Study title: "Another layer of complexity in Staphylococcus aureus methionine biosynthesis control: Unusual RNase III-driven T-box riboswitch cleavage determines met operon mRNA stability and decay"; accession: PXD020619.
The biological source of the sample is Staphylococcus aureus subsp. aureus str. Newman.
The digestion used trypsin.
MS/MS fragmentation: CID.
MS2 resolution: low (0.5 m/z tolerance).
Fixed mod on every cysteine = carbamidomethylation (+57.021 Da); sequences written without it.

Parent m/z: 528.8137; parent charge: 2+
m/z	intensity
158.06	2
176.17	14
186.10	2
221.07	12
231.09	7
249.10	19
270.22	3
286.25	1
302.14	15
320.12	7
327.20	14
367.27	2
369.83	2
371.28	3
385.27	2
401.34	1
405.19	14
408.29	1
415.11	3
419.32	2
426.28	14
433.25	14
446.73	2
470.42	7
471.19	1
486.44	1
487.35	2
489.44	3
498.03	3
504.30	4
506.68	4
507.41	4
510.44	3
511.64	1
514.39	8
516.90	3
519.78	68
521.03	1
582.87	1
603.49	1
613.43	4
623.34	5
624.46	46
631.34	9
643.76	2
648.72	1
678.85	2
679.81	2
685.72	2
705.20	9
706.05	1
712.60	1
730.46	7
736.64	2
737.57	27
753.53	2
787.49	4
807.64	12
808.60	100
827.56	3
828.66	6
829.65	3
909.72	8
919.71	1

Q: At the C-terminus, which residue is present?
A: Lysine [K].

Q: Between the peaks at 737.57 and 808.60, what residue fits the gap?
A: The difference is 71.03, which corresponds to alanine (A), residue mass 71.04.

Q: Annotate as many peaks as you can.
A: {"y2": 270.22, "y3": 327.20, "y4": 426.28, "y6": 624.46, "y7": 737.57, "y8": 808.60, "y9": 909.72, "b2": 249.10, "b3": 320.12, "b4": 433.25, "b6": 631.34, "b7": 730.46, "b8": 787.49, "y5-H2O": 507.41, "b2-H2O": 231.09, "b3-H2O": 302.14, "b4-H2O": 415.11, "b5-H2O": 514.39, "b6-H2O": 613.43, "a2": 221.07, "a5": 504.30, "a4 or y8^2+": 405.19, "prec-H2O^2+": 519.78}

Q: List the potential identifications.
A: FTALVVVGDK[Label:13C(6)15N(2)]
Confidence: firm
Other contenders: nothing close